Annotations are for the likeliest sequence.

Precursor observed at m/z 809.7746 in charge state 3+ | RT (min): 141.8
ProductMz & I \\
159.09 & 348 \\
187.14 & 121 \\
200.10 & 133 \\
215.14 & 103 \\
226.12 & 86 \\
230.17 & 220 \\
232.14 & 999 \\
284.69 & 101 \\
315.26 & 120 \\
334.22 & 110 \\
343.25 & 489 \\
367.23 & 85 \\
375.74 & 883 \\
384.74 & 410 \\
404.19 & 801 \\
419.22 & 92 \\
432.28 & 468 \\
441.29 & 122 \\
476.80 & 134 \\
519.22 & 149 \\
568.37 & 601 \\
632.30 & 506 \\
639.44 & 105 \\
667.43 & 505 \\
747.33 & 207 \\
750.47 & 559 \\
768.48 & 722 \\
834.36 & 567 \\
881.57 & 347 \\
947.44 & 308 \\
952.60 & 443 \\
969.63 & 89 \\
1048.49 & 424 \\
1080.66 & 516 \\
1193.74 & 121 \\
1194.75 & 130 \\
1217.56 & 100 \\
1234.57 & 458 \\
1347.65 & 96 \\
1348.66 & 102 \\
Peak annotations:
232.14  y2
404.19  y4
519.22  y5
632.30  y6
747.33  y7
834.36  y8
947.44  y9
1048.49  y10
1234.57  y11
1347.65  y12
343.25  b1
568.37  b3
667.43  b4
768.48  b5
881.57  b6
952.60  b7
1080.66  b8
1193.74  b9
750.47  b5-H2O
315.26  a1
639.44  a4
187.14  internal-TL-CO
200.10  internal-AQ
215.14  internal-TL
226.12  internal-PQ
159.09  Imm-W
230.17  tag ion
1194.75  b9 13C
1348.66  y12 13C
Putative peptide: [TMT6plex]-LPQVTLAQIWTLSDIDGDGR
Confidence in the match: very high, 99%
Lower-ranked matches: none
Modified residues: a TMT 6/10/11-plex tag on the N-terminus
Monoisotopic mass: 2426.3008 Da
Precursor mass error: +0.5 ppm
Share of listed intensity explained: 80%
Bond coverage: 16 of 19
Protein match: Dynamin associated protein 160, isoform D (Dap160, M9ND00)

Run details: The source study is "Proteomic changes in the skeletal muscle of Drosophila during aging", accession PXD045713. Sample origin: Drosophila melanogaster. Sample details: run type: fraction series; strain: w1118; material: thorax (skeletal muscle), male; mixed conditions: age 1 week and 8 weeks; fraction: 12. The proteins had been digested by trypsin. Note that the data were acquired on Orbitrap Fusion with HCD fragmentation.